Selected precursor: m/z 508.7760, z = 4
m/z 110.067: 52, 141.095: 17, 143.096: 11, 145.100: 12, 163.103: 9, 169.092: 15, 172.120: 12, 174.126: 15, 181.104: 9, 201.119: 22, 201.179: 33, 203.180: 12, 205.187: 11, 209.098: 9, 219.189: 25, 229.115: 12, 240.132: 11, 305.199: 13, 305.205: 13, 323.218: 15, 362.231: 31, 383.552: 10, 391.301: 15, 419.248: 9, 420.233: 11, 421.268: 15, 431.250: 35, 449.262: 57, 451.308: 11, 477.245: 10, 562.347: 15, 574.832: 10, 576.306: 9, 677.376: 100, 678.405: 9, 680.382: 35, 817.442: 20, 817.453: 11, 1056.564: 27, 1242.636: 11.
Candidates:
* [iTRAQ8plex]-GSIDIGEPAAHGDGK[iTRAQ8plex] [0.99]
PTMs: an iTRAQ 8-plex tag on the N-terminus and an iTRAQ 8-plex tag on K15
Calculated mass: 2031.0846 Da
Backbone bonds with an ion: 8 of 14
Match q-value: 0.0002
Peak identities:
- y4, 680.382
- y5, 817.442
- y8, 1056.564
- y10, 1242.636
- b1, 362.231
- b2, 449.262
- b3, 562.347
- b4, 677.376
- b2-H2O, 431.250
- a2, 421.268
- int ID, 229.115
- int PAA, 240.132

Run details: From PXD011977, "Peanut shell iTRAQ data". organism=Arachis hypogaea. Recorded for this sample: run type: fraction series; material: shell; extract: high-pH reversed-phase peptide fraction; itraq channels: mixed treatment conditions. Protein cleavage by trypsin. Note that the instrument was TripleTOF 5600.